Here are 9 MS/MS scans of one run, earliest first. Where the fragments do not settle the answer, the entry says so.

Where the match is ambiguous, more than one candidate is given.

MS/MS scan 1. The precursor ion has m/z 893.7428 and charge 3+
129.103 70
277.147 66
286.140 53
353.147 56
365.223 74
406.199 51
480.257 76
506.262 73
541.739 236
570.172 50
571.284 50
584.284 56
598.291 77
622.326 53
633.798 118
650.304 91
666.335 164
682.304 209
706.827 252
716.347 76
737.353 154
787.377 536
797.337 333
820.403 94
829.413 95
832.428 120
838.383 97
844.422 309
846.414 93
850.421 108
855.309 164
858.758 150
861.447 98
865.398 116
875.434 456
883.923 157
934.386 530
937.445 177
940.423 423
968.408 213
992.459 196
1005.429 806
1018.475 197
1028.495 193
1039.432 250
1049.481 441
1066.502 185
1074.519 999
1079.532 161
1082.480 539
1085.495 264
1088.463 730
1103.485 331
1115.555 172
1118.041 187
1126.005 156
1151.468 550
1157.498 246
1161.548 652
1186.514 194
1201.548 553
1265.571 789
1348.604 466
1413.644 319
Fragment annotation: 682.30 is y6 | 797.34 is y7 | 934.39 is y8 | 1005.43 is y9 | 1265.57 is y11 | 365.22 is b3 | 622.33 is b5 | 1082.48 is b9 | 541.74 is b9^2 | 598.29 is b10^2 | 633.80 is b11^2 | 1413.64 is b12 | 1157.50 is b20^2 | 129.10 is y1-H2O | 1088.46 is y10-CH4SO | 1201.55 is y11-CH4SO | 820.40 is b7-H2O
Ranked matches:
- VKHEQTDEDIAFLM(ox)AHDSDDFAK as its M+1 isotope, 0.99
Mods: oxidation on M14

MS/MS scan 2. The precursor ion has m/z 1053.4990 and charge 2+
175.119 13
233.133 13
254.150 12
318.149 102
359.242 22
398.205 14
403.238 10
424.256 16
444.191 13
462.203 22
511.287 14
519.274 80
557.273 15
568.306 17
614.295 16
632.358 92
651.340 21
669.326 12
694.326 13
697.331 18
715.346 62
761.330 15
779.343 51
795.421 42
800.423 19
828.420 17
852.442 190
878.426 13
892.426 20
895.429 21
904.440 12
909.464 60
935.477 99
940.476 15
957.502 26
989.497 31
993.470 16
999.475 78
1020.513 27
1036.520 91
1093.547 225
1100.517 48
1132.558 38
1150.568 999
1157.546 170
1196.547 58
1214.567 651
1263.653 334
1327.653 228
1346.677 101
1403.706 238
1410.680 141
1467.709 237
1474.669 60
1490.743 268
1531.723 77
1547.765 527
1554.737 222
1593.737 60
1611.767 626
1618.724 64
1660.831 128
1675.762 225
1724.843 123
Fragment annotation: 175.12 is y1 | 359.24 is y3 | 519.27 is y4 | 632.36 is y5 | 795.42 is y6 | 852.44 is y7 | 999.48 is y8 | 1100.52 is y9 | 1157.55 is y10 | 1214.57 is y11 | 1327.65 is y12 | 779.34 is b8 | 892.43 is b9 | 935.48 is y8-CH4SO | 1036.52 is y9-CH4SO | 1093.55 is y10-CH4SO | 1150.57 is y11-CH4SO | 1196.55 is y11-H2O | 1263.65 is y12-CH4SO | 761.33 is b8-H2O
Ranked matches:
- VAMIGSGM(diox)IGGTM(ox)GYLC(cam)ALR, 0.40

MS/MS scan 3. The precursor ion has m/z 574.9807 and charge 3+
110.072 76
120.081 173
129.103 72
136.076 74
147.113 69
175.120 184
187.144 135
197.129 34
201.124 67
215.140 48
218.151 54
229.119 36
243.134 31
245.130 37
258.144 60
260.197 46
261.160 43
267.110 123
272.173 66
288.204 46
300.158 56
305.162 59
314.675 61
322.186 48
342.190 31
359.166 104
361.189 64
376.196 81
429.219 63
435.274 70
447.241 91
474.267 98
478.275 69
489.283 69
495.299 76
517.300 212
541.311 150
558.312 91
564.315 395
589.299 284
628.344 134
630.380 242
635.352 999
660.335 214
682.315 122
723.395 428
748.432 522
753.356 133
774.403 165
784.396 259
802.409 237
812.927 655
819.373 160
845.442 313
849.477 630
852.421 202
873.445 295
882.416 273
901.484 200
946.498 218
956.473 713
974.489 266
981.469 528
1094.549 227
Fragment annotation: 175.12 is y1 | 322.19 is y2 | 435.27 is y3 | 564.32 is y4 | 635.35 is y5 | 748.43 is y6 | 849.48 is y7 | 541.31 is b5 | 628.34 is b6 | 314.68 is b6^2 | 802.41 is b8 | 873.45 is b9 | 974.49 is b10 | 774.40 is b15^2 | 305.16 is y2-NH3 | 784.40 is b8-H2O | 956.47 is b10-H2O | 946.50 is a10 | 187.14 is int TL-CO | 197.13 is int TL-H2O | 201.12 is int SL | 215.14 is int TL | 243.13 is int EL | 261.16 is int LF | 120.08 is Imm-F
Ranked matches:
- RPSSLSSSATLAELFR as its M+1 isotope, 0.99
Mods: none

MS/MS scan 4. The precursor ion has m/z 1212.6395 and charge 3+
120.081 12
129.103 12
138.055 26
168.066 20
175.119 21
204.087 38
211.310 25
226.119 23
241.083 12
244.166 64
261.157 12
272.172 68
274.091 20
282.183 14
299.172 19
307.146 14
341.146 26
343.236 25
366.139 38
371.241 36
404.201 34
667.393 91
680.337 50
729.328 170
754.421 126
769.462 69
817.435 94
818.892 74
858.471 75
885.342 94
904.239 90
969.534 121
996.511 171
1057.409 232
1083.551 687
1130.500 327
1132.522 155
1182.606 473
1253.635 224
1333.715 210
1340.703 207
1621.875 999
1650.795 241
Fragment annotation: 175.12 is y1 | 272.17 is y2 | 371.24 is y3 | 667.39 is y6 | 754.42 is y7 | 996.51 is y9 | 1083.55 is y10 | 1182.61 is y11 | 1253.64 is y12 | 1340.70 is y13 | 1621.88 is y16 | 226.12 is int PQ | 282.18 is int PLA | 299.17 is int QAV | 120.08 is Imm-F
Ranked matches:
- LVFPVHSAPSVSSSVSSSVASPLASAVSNQSPQAVPR as its M+2 isotope, 0.90
Mods: none

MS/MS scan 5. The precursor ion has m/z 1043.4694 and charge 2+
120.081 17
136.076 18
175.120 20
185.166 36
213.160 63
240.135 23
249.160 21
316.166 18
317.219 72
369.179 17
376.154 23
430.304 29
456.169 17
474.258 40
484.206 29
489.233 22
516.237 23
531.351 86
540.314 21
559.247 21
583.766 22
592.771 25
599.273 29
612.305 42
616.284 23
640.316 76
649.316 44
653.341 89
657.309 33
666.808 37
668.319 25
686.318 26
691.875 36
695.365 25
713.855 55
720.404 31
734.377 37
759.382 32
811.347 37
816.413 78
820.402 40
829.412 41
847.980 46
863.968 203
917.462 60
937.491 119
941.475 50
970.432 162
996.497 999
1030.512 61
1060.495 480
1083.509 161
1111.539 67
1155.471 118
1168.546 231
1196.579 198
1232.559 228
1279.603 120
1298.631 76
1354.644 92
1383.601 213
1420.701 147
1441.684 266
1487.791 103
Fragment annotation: 175.12 is y1 | 653.34 is y5 | 816.41 is y6 | 1060.50 is y8 | 1232.56 is y10 | 996.50 is y8-CH4SO | 1168.55 is y10-CH4SO | 249.16 is a2 | 120.08 is Imm-F | 136.08 is Imm-Y
Ranked matches:
- YLSNTSWGDPM(ox)YSIMFR as its M+2 isotope, 0.45
- YLSN(deam)TSWGDPM(ox)YSIMFR as its M+1 isotope, 0.05
The 1 Da shift has two readings: isotope or deamidation.

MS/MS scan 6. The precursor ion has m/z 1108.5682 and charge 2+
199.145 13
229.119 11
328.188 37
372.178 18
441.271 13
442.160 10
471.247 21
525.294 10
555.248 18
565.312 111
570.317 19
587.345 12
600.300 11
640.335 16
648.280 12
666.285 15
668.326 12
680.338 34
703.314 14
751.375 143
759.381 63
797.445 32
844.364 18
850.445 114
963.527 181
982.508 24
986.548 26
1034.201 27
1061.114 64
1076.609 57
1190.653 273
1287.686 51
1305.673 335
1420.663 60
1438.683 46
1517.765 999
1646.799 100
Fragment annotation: 565.31 is y5 | 680.34 is y6 | 751.38 is y7 | 850.45 is y8 | 963.53 is y9 | 1076.61 is y10 | 1190.65 is y11 | 1305.67 is y12 | 1517.77 is y14 | 759.38 is y14^2 | 1646.80 is y15 | 199.15 is b2 | 328.19 is b3 | 441.27 is b4 | 570.32 is b5 | 1287.69 is y12-H2O | 229.12 is int VE | 372.18 is int ELE | 442.16 is int PDN(deam)N | 471.25 is int VELE | 668.33 is int PDN(deam)NIL
Ranked matches:
- VVELEEPDN(deam)NILVADTAAFR, 0.95
Mods: deamidation on N9

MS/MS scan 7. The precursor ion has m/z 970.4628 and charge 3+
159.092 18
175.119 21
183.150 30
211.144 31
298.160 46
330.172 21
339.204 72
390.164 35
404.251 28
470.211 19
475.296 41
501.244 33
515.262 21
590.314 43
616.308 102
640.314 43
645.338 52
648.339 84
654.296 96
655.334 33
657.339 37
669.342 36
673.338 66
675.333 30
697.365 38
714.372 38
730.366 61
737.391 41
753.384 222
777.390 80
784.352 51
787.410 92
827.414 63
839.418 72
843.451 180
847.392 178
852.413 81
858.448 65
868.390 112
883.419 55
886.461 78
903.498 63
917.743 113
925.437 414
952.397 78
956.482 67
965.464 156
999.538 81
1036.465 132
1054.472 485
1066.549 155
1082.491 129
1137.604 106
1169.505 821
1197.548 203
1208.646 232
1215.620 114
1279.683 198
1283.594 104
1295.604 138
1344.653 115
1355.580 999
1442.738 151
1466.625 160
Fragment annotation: 404.25 is y4 | 475.30 is y5 | 590.31 is y6 | 753.38 is y7 | 868.39 is y8 | 925.44 is y9 | 1054.47 is y10 | 1169.51 is y11 | 1355.58 is y12 | 847.39 is y15^2 | 1283.59 is y24^2 | 673.34 is b7 | 1215.62 is b13 | 1036.47 is y10-H2O | 1466.63 is y13-NH3 | 655.33 is b7-H2O | 645.34 is a7 | 183.15 is int PL-CO | 211.14 is int PL | 339.20 is int PLQ | 640.31 is int PLQWD | 159.09 is Imm-W
Ranked matches:
- GIATC(cam)GILAVDGSPLQWDEGDYDATGVK as its M+1 isotope, 0.90
Mods: carbamidomethylation on C5

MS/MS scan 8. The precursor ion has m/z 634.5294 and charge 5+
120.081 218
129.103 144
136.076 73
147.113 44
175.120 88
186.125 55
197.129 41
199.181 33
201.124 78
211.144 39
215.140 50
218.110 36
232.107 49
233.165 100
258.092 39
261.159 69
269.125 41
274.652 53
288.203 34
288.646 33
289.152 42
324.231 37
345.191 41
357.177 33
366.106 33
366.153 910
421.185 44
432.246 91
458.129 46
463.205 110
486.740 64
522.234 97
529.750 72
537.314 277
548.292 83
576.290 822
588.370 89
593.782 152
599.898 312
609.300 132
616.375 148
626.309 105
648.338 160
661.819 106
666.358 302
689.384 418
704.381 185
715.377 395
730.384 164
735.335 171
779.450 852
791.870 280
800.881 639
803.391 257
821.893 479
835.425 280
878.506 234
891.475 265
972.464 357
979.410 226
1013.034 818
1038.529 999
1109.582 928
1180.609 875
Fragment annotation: 175.12 is y1 | 537.31 is y4 | 666.36 is y5 | 779.45 is y6 | 878.51 is y7 | 1038.53 is y8 | 1109.58 is y9 | 1180.61 is y10 | 1013.03 is y18^2 | 366.15 is b4 | 463.21 is b5 | 232.11 is b5^2 | 576.29 is b6 | 288.65 is b6^2 | 689.38 is b7 | 345.19 is b7^2 | 486.74 is b10^2 | 648.34 is y5-H2O | 548.29 is a6 | 211.14 is int PL | 269.13 is int GNP | 324.23 is int PLL | 522.23 is int PGTHE | 120.08 is Imm-F
Ranked matches:
- HGGNPLLEGPGNPGTHEPLLAAC(cam)VLESFKR as its M+1 isotope, 0.85
Mods: carbamidomethylation on C23

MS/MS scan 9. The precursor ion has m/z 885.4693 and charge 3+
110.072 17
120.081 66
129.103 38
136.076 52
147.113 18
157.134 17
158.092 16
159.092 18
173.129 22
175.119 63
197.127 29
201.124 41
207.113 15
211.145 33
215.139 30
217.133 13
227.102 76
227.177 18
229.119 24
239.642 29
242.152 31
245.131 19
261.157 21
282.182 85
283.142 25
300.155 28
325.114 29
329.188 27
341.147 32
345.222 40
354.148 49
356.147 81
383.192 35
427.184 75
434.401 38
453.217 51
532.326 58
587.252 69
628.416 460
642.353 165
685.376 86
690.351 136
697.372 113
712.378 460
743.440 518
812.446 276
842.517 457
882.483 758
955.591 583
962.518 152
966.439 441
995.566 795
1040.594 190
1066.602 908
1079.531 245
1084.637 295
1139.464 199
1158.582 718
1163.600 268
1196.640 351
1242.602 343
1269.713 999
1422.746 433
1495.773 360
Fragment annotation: 175.12 is y1 | 345.22 is y3 | 628.42 is y6 | 743.44 is y7 | 842.52 is y8 | 955.59 is y9 | 1084.64 is y10 | 1269.71 is y13 | 201.12 is b2 | 1158.58 is b10 | 158.09 is y1-NH3 | 282.18 is b3-H2O | 173.13 is a2 | 341.15 is int NPE
Ranked matches:
- VTVILDKDC(cam)NPEGGAELVDGLLGIR as its M+1 isotope, 0.90
Mods: carbamidomethylation on C9

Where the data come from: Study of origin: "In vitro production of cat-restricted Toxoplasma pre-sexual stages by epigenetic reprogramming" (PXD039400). The study's record names Homo sapiens and Toxoplasma gondii RH. Protein cleavage by trypsin. Analysis was carried out on Q Exactive HF.